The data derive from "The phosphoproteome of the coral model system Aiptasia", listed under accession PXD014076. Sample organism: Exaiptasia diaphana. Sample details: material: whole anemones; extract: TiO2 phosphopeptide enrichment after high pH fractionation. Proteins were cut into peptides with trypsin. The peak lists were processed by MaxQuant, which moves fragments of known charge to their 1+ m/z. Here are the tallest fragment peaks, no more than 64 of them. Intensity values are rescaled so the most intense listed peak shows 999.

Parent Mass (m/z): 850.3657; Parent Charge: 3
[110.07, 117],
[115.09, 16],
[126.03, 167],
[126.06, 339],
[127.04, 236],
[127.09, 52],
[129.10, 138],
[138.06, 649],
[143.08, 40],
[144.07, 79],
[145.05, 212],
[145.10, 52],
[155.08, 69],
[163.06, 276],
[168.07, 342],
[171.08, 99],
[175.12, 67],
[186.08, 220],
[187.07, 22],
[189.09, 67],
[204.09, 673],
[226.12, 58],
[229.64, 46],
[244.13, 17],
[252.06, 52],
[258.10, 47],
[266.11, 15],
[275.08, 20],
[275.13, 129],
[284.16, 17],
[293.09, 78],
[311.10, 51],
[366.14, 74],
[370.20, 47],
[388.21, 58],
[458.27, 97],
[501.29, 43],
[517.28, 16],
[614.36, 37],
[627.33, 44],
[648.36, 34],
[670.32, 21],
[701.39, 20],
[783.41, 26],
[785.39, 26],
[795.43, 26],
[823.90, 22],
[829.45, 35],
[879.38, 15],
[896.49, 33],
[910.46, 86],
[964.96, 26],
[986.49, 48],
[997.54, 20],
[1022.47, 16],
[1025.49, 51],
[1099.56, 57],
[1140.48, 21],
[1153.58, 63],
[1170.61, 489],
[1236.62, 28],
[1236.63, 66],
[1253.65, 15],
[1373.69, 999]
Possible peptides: {"HHILFFDN[+1378.4757]K": 0.90}
Modified residues: an N-glycan of composition HexNAc2Hex6 on N8
Mass error: +0.5 ppm
Explained intensity: 61%
Bonds covered: 7 of 8
From protein: Protein disulfide-isomerase (A0A913X8F3)
Species: Exaiptasia diaphana
Fragment annotation: 670.32 is y5, 783.41 is y6, 896.49 is y7, 517.28 is y8++, 275.13 is b2, 388.21 is b3, 501.29 is b4, 648.36 is b5, 795.43 is b6, 910.46 is b7, 129.10 is y1-H2O, 244.13 is y2-NH3, 370.20 is b3-H2O, 138.06 is oxonium HexNAc fragment, 144.07 is oxonium HexNAc fragment, 168.07 is oxonium HexNAc-2H2O, 186.08 is oxonium HexNAc-H2O, 204.09 is oxonium HexNAc, 366.14 is oxonium HexHexNAc, 1170.61 is Y0, 1373.69 is Y1, 110.07 is imm H